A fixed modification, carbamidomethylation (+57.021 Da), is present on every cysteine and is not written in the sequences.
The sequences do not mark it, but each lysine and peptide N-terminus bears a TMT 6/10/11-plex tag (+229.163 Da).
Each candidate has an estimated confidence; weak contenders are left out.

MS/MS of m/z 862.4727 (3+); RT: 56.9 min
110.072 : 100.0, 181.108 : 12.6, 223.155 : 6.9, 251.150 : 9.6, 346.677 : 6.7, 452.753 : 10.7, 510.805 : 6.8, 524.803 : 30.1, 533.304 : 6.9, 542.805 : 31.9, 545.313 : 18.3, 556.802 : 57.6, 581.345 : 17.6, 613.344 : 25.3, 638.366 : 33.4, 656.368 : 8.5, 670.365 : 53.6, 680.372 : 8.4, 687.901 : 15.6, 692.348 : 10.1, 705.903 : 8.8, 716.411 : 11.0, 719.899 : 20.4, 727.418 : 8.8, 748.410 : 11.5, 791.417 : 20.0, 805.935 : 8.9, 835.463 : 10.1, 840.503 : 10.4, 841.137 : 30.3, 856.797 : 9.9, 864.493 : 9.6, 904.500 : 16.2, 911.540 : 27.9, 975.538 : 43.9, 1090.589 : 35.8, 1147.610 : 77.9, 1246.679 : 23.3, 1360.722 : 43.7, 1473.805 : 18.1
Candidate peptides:
#1 TVDM[+15.9949]VLAHLNVGPEALFSTLGR (0.99)
Modifications: oxidation on M4
Elemental formula: C112[13C]4H190N29[15N]O34S
Monoisotopic mass: 2584.3886 Da
Precursor error: +3.0 ppm
Bonds covered: 13 of 21
Protein: Periplasmic [NiFe] hydrogenase large subunit (DQK91_07035, A0A6P1ZIP9)
Location: 392-413
Species: Oceanidesulfovibrio marinus
Measured neutral mass: 2584.396 Da
Order not shown by the fragments: T1-D3, P13-E14, A15-L16, S18-R22
Ion assignments:
110.072 : 100.0 [immonium H], 181.108 : 12.6 [unassigned], 223.155 : 6.9 [HL-CO internal], 251.150 : 9.6 [HL internal], 346.677 : 6.7 [unassigned], 452.753 : 10.7 [unassigned], 510.805 : 6.8 [unassigned], 524.803 : 30.1 [unassigned], 533.304 : 6.9 [y(5)], 542.805 : 31.9 [unassigned], 545.313 : 18.3 [b(3)], 556.802 : 57.6 [b(8)^2+], 581.345 : 17.6 [unassigned], 613.344 : 25.3 [b(9)^2+], 638.366 : 33.4 [unassigned], 656.368 : 8.5 [unassigned], 670.365 : 53.6 [b(10)^2+], 680.372 : 8.4 [y(6)], 687.901 : 15.6 [unassigned], 692.348 : 10.1 [b(4)], 705.903 : 8.8 [unassigned], 716.411 : 11.0 [unassigned], 719.899 : 20.4 [b(11)^2+], 727.418 : 8.8 [b(5)-CH4SO], 748.410 : 11.5 [b(12)^2+], 791.417 : 20.0 [b(5)], 805.935 : 8.9 [y(15)^2+], 835.463 : 10.1 [unassigned], 840.503 : 10.4 [b(6)-CH4SO], 841.137 : 30.3 [prec-CH4SO^3+], 856.797 : 9.9 [prec-NH3^3+], 864.493 : 9.6 [y(8)], 904.500 : 16.2 [b(6)], 911.540 : 27.9 [b(7)-CH4SO], 975.538 : 43.9 [b(7)], 1090.589 : 35.8 [y(10)], 1147.610 : 77.9 [y(11)], 1246.679 : 23.3 [y(12)], 1360.722 : 43.7 [y(13)], 1473.805 : 18.1 [y(14)]

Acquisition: Sample species: Oceanidesulfovibrio marinus. Proteins were subjected to digestion with trypsin. These are HCD spectra acquired on Q Exactive Plus.